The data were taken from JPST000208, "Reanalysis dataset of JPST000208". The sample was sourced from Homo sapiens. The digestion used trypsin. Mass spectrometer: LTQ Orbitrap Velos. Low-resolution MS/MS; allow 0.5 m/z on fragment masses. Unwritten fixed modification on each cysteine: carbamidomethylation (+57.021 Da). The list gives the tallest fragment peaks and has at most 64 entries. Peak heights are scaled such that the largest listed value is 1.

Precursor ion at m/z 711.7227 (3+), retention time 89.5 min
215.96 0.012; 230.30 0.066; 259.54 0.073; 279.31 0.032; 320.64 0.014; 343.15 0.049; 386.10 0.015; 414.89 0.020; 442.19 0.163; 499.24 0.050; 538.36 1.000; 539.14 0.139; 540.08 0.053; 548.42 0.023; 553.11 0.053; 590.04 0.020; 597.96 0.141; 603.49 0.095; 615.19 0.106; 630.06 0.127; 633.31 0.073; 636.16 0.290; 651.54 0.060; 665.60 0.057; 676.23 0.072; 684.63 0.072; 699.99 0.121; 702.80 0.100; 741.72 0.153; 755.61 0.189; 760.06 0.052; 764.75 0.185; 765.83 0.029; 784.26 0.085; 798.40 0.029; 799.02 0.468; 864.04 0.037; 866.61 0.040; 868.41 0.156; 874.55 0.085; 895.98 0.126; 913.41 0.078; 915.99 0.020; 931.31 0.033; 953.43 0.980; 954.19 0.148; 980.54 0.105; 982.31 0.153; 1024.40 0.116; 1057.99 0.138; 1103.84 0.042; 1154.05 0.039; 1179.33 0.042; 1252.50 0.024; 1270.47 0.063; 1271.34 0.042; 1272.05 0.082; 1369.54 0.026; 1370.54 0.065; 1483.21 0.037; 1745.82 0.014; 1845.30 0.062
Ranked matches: {"DLDSALLAEVKDVLIPHER": "90%"}
PTMs: none
Monoisotopic mass: 2132.1477 Da
Mass error: -0.7 ppm
Matched intensity: 46%
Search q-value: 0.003
Species: Homo sapiens
Peak assignments: 538.36 = y4; 603.49 = y10(2+); 615.19 = b6; 630.06 = y17-H2O(3+) or y17-NH3(3+); 633.31 = y5-H2O; 636.16 = b12(2+); 651.54 = y5; 741.72 = b14(2+); 760.06 = y13(2+); 798.40 = b15(2+); 895.98 = y16(2+); 915.99 = b17(2+); 953.43 = y17(2+); 1270.47 = b12; 1271.34 = b12 isotope; 1369.54 = b13